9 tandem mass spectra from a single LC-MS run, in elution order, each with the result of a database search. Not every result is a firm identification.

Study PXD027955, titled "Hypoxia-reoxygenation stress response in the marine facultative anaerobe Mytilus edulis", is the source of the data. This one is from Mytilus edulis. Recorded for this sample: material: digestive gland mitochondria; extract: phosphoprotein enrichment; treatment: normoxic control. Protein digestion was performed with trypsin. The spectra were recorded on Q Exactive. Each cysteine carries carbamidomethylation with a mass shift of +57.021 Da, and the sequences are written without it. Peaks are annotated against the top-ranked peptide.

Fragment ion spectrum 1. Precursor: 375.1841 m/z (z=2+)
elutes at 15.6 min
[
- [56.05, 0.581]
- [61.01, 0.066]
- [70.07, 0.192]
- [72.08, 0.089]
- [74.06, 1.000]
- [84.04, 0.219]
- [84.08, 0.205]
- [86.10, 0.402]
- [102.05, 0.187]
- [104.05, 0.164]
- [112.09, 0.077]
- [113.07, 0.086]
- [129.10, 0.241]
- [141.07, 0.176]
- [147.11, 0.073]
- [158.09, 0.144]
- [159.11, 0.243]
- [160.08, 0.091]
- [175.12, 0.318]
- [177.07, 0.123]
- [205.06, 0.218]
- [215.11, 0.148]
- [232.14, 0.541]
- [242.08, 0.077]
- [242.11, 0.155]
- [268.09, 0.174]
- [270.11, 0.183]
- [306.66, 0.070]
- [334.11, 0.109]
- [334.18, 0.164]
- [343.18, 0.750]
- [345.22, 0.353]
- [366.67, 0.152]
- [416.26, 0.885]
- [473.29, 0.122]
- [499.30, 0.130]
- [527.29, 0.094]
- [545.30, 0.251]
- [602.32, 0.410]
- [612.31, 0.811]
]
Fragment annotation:
mz,ion
175.12,y1
232.14,y2
345.22,y3
416.26,y4
545.30,y5
602.32,y6
205.06,b2
334.11,b3
158.09,y1-NH3
215.11,y2-NH3
141.07,b2-CH4SO
270.11,b3-CH4SO
177.07,a2
343.18,precursor-CH4SO(2+)
366.67,precursor-NH3(2+)
86.10,Imm-L/I
104.05,Imm-M
112.09,Imm-R-NH3
Match: M(ox)GQ(deam)ALGR [99%]

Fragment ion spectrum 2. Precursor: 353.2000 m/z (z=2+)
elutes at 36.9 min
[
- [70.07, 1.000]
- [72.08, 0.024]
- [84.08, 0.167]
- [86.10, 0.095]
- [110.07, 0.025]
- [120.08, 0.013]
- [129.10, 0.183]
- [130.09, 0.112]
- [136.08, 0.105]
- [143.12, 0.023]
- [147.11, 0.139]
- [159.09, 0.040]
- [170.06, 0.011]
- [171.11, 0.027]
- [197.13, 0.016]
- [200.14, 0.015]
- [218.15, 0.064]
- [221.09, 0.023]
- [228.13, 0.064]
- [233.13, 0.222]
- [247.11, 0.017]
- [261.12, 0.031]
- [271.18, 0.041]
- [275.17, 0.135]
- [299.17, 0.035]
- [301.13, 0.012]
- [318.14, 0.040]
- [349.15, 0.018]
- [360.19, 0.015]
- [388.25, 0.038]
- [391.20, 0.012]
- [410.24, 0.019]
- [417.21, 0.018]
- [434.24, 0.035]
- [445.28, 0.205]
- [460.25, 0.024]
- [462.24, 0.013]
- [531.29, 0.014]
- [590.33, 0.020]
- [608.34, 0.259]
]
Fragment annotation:
mz,ion
147.11,y1
218.15,y2
275.17,y3
388.25,y4
445.28,y5
608.34,y6
261.12,b2
318.14,b3
129.10,y1-H2O
130.09,y1-NH3
200.14,y2-H2O
233.13,a2
143.12,GL-CO internal
171.11,GL internal
221.09,YG internal
228.13,GLG internal
299.17,GLGA internal
391.20,YGLG internal
70.07,Imm-P
84.08,Imm-K-NH3
86.10,Imm-L/I
136.08,Imm-Y
Match: PYGLGAK [99%]

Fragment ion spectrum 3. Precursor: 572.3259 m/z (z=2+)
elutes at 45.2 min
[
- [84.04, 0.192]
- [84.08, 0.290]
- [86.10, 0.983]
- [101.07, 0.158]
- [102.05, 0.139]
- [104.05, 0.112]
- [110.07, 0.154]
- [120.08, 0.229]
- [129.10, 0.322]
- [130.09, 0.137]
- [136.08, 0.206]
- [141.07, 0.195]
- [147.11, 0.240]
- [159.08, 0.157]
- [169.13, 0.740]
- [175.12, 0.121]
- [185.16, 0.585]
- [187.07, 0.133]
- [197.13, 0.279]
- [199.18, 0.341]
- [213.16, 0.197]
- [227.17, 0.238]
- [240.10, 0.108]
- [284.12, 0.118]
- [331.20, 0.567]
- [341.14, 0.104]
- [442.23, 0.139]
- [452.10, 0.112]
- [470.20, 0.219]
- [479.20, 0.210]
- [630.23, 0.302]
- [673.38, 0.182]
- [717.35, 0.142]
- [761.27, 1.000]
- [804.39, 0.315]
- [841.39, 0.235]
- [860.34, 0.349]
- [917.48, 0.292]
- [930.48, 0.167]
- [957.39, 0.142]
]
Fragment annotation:
mz,ion
147.11,y1
331.20,y3
673.38,y6
930.48,y8
213.16,b2
129.10,y1-H2O
130.09,y1-NH3
442.23,y4-NH3
185.16,a2
84.04,Imm-E-H2O
84.08,Imm-K-NH3
86.10,Imm-L/I
101.07,Imm-Q
102.05,Imm-E
Match: VLEQTLQPSK selected as M+1 [65%]

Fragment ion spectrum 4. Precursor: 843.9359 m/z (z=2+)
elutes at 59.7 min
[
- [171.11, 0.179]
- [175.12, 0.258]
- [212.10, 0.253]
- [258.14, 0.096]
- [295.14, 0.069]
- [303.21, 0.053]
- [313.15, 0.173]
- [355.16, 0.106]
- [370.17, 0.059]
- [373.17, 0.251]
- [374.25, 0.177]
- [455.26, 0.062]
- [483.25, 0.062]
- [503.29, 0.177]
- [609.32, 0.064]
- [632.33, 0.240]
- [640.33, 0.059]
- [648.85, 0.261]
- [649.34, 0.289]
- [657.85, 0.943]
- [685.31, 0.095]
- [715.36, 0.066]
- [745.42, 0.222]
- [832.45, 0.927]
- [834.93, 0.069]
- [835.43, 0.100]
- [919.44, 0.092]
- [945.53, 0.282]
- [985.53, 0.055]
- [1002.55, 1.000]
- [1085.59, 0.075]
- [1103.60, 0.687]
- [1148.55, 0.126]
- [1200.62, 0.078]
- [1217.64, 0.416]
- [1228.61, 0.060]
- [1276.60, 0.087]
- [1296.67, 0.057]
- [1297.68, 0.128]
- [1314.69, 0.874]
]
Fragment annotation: none made
Match: no reliable match

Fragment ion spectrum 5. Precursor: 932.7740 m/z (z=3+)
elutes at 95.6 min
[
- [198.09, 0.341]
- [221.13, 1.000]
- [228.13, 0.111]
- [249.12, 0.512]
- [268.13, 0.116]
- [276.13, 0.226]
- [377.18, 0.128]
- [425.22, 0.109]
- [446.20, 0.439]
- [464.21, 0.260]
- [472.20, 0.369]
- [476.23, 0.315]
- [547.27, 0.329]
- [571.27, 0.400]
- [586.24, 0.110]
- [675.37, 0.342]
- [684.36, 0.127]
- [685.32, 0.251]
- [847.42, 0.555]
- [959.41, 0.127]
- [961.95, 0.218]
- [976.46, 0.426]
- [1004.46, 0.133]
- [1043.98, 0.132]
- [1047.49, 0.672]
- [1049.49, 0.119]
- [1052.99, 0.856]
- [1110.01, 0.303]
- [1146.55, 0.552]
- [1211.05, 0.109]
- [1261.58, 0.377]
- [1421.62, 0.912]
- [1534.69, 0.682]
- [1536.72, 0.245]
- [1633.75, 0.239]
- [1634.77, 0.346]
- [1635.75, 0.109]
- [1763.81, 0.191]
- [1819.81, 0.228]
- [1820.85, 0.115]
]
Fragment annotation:
mz,ion
476.23,y4
547.27,y5
675.37,y6
847.42,y8
1047.49,y10
1146.55,y11
1421.62,y13
1633.75,y15
1819.81,y17
1004.46,y19(2+)
1052.99,y20(2+)
1110.01,y21(2+)
249.12,b2
377.18,b3
464.21,b4
976.46,b9
1261.58,b12
1534.69,b14
1043.98,y20-H2O(2+)
446.20,b4-H2O
221.13,a2
228.13,IN internal
276.13,FQ internal
472.20,PSTGE internal
571.27,PSTGEV internal
1634.77,y15 isotope
Match: TFQSINPSTGEVICDVAEGDKADVDK selected as M+1 [99%]

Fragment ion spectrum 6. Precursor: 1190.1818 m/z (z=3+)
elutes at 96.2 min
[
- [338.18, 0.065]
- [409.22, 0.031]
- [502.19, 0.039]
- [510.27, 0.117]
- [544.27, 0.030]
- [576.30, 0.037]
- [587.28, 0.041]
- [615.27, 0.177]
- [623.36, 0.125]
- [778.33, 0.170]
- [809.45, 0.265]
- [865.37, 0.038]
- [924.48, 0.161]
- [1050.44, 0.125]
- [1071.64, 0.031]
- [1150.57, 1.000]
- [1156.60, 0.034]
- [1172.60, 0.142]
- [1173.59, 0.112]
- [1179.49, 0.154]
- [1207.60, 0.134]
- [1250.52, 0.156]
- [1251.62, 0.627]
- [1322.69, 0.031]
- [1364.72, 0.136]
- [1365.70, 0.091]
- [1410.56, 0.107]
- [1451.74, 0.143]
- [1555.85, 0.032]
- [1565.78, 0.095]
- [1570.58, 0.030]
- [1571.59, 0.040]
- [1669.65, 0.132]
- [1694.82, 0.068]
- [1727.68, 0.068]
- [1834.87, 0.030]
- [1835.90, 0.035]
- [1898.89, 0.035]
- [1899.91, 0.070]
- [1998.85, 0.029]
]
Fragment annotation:
mz,ion
338.18,y2
409.22,y3
510.27,y4
623.36,y5
809.45,y7
924.48,y8
1150.57,y10
1251.62,y11
1364.72,y12
1451.74,y13
1565.78,y14
1694.82,y15
1898.89,y17
502.19,b4
615.27,b5
778.33,b6
865.37,b7
1050.44,b9
1179.49,b10
1250.52,b11
1410.56,b12
1570.58,b13
1669.65,b14
587.28,a5
1571.59,b13 isotope
1899.91,y17 isotope
Match: GFCHLYSGQEACCVGM(ox)ENSITPEDSVITAYR selected as M+1 [99%]

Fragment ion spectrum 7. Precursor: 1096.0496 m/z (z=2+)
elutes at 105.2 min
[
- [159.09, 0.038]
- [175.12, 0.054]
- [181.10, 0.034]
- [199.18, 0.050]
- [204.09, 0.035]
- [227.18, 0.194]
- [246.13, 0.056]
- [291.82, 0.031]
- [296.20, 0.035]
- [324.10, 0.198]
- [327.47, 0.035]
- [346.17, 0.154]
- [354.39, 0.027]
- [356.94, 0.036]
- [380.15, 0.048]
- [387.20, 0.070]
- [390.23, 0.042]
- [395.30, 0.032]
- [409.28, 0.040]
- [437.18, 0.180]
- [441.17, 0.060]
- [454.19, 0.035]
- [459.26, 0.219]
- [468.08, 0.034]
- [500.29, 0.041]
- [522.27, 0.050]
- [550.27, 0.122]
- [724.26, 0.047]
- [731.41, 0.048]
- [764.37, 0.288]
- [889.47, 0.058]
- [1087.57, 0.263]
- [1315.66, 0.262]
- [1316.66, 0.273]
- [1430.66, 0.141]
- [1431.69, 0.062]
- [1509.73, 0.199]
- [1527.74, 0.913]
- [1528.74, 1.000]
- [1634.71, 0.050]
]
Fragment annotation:
mz,ion
175.12,y1
889.47,y8
1087.57,y10
1315.66,y13
1527.74,y15
764.37,y15(2+)
227.18,b2
390.23,b3
550.27,b4
1509.73,y15-H2O
199.18,a2
522.27,a4
324.10,YC internal
437.18,LYC internal
441.17,PN(deam)GGN internal
1316.66,y13 isotope
1528.74,y15 isotope
Match: ILYCIPN(deam)GGNPTGTSLNLER selected as M+1 [85%]

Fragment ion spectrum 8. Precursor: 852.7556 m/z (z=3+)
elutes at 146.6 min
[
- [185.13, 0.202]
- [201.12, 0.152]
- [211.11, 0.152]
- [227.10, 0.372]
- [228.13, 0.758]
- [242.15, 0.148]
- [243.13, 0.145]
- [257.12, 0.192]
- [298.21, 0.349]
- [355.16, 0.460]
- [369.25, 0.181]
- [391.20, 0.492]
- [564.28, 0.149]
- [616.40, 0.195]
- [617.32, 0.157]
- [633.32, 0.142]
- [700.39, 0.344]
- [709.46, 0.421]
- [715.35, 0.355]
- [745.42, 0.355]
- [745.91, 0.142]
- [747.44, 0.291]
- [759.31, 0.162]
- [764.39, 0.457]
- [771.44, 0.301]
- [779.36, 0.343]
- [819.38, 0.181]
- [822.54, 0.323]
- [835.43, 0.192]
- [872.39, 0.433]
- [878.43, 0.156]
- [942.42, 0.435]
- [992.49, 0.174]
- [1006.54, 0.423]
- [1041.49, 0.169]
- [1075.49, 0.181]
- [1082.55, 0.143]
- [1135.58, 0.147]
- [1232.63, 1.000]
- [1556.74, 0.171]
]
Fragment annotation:
mz,ion
616.40,y6
747.44,y7
1006.54,y9
1135.58,y10
1232.63,y11
228.13,b2
391.20,b3
633.32,b5
819.38,b7
1075.49,b9
211.11,b2-NH3
298.21,ALL internal
355.16,PEQ internal
369.25,AALL internal
Match: VQYLEGEQQFTPEQMMAALLTK selected as M+1 [90%]

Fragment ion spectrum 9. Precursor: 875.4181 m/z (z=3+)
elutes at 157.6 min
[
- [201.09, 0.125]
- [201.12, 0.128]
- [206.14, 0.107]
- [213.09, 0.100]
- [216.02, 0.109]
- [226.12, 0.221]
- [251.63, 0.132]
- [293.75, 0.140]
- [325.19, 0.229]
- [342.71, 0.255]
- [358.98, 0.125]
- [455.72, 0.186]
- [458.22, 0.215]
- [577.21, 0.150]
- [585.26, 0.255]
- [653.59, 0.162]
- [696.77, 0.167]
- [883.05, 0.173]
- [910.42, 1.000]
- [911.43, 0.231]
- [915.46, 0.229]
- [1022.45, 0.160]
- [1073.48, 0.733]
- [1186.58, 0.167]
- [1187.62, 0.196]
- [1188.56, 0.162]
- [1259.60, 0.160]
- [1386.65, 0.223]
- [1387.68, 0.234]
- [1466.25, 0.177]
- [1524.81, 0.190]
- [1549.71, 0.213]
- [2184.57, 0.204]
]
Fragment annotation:
mz,ion
458.22,y4
585.26,b5
910.42,b8
455.72,b8(2+)
1073.48,b9
1186.58,b10
1386.65,b12
1549.71,b13
201.09,AE internal
213.09,PD internal
226.12,PQ internal
325.19,PQV internal
Match: TRPDDPLDYLAEYLFQNNPQVD selected as M+1 [85%]